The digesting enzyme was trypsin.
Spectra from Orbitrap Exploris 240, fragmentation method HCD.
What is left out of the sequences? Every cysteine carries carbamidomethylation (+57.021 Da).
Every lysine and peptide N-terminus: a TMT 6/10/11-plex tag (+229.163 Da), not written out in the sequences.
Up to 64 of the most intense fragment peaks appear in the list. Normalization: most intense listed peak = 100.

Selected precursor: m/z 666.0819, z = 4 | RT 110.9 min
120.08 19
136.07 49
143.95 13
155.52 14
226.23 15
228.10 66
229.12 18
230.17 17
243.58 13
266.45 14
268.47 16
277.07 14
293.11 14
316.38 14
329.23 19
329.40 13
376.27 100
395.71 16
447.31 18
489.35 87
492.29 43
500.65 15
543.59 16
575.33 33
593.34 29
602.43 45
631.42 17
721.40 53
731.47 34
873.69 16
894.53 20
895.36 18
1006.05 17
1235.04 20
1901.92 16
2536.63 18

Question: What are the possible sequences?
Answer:
#1 VYTQCEGDEVEDLYELLK	confident, 99%

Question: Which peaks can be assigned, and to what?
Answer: Imm-Y at 136.07, internal EV at 229.12, tag ion at 230.17, internal YE at 293.11, b1 at 329.23, y1 at 376.27, y2 at 489.35, b2 at 492.29, b3-18 at 575.33, b3 at 593.34, y3 at 602.43, b4 at 721.40, y4 at 731.47, y5 at 894.53

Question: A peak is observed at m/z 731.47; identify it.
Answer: Peak at m/z 731.47, assigned y4: the last 4 residues (ELLK), charge 1+.

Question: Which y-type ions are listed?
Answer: y1, y2, y3, y4 and y5.

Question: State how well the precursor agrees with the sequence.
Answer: That is an error of -11.7 ppm, since the calculated m/z is 666.0897.

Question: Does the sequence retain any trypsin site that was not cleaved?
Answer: No missed cleavages.